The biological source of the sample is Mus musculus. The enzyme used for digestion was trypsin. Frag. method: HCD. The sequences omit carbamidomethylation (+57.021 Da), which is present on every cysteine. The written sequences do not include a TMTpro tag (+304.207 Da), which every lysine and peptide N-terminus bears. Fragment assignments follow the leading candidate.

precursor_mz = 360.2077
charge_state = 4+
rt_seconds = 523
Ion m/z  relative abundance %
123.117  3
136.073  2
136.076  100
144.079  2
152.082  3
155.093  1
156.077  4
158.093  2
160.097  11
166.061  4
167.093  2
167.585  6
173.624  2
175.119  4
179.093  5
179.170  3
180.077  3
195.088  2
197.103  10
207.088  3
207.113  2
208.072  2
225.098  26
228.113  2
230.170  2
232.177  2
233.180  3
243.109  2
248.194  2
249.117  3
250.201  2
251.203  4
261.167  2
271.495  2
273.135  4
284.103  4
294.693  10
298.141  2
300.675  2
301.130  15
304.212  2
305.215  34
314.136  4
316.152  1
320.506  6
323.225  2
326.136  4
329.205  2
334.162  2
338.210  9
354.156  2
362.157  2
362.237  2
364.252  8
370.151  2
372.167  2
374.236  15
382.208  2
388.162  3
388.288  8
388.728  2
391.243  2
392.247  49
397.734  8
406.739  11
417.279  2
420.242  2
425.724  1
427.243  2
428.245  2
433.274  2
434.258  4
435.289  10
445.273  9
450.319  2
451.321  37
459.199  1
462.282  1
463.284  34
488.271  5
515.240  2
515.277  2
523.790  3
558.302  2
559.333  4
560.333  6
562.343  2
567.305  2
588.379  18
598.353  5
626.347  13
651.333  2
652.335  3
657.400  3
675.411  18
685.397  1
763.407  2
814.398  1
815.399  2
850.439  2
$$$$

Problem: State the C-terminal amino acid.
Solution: Lysine, i.e. K.

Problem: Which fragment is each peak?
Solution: [(451.321, "y1 +K"), (588.379, "y2 +H"), (294.693, "y2++"), (675.411, "y3 +S"), (338.210, "y3++"), (406.739, "y4++ +H"), (271.495, "y4+++"), (488.271, "y5++ +Y"), (523.790, "y6++ +A"), (392.247, "b1 +S"), (463.284, "b2 +A"), (626.347, "b3 +Y"), (763.407, "b4 +H"), (382.208, "b4++"), (850.439, "b5 +S"), (425.724, "b5++"), (657.400, "y3-H2O"), (329.205, "y3-H2O++"), (397.734, "y4-H2O++"), (515.277, "y6-NH3++"), (445.273, "b2-H2O"), (364.252, "a1"), (435.289, "a2"), (598.353, "a3"), (197.103, "internal HS-CO"), (207.088, "internal HS-H2O"), (225.098, "internal HS"), (273.135, "internal YH-CO"), (301.130, "internal YH"), (362.157, "internal HSH"), (370.151, "internal YHS-H2O"), (372.167, "internal AYH"), (388.162, "internal YHS"), (459.199, "internal AYHS"), (136.076, "imm Y"), (305.215, "cleaved tag")]

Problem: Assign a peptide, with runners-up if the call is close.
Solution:
1. SAYHSHK | 99%

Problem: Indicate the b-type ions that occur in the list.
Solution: b1, b2, b3, b4 and b5.

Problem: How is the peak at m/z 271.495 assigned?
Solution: Ion: y4+++. m/z: 271.495. Corresponds to the last 4 residues (HSHK), charge 3+.

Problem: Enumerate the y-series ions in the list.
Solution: y1, y2, y3, y4, y5 and y6.

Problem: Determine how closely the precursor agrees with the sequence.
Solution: Error -0.3 ppm vs. calculated m/z 360.2078.